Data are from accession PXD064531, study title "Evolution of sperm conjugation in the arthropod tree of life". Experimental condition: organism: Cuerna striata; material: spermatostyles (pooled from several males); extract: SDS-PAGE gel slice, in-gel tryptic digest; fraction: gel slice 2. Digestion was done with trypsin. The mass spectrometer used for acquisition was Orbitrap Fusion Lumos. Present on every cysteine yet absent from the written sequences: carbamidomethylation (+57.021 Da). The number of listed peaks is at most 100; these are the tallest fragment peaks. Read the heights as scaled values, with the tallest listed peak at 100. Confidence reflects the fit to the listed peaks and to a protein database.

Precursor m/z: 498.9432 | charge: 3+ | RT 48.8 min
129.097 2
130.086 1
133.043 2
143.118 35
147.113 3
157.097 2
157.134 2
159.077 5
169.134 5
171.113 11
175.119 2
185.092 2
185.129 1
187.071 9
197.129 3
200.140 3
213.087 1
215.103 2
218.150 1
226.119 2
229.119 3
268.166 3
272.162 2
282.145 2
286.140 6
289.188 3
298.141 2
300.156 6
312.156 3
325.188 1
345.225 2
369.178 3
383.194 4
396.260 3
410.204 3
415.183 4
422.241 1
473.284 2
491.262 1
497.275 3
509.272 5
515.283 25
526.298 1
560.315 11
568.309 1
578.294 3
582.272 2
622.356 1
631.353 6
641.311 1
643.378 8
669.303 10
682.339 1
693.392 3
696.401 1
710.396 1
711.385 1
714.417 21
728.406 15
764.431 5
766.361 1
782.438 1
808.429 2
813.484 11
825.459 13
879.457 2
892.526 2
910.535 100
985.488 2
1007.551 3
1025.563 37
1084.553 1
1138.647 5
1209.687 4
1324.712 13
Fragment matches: 130.086 (y1-NH3+), 143.118 (a2+), 147.113 (y1+), 157.134 (internal AI-CO), 159.077 (internal DA-CO), 169.134 (internal PV-CO), 171.113 (b2+), 185.129 (internal AI), 187.071 (internal DA), 197.129 (internal PV), 200.140 (y2-H2O+), 213.087 (internal DP), 215.103 (internal VD), 218.150 (y2+), 229.119 (internal ID), 268.166 (internal PVA), 272.162 (y3-NH3+), 286.140 (b3+), 289.188 (y3+), 298.141 (internal PEA), 300.156 (internal DAI), 312.156 (internal DPV), 369.178 (internal PEAA), 383.194 (internal DPVA), 396.260 (internal PVAK), 415.183 (internal DAID), 497.275 (y5-H2O+), 515.283 (y5+), 622.356 (internal PVAKPE), 643.378 (y6+), 682.339 (b7+), 696.401 (y7-H2O+), 714.417 (y7+), 813.484 (y8+), 892.526 (y9-H2O+), 910.535 (y9+), 1007.551 (y10-H2O+), 1025.563 (y10+), 1138.647 (y11+), 1209.687 (y12+), 1324.712 (y13+)
Top candidate: AVDAIDPVAKPEAAK (confidence 0.99)
Mods: none
Formula: C66H111N17O22
Theoretical neutral mass: 1493.8090 Da
Bonds covered: 12 of 14
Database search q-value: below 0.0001
Measured neutral mass: 1493.808 Da
Probably co-isolated: SPPQVCPPASQVAR [z=3] - 175.119 (y1+), 185.092 (b2+), 282.145 (b3+), 345.225 (y3+), 410.204 (b4+), 473.284 (y4+), 509.272 (b5+), 560.315 (y5+), 631.353 (y6+), 669.303 (b6+), 728.406 (y7+), 766.361 (b7+), 825.459 (y8+), 985.488 (y9+), 1084.553 (y10+)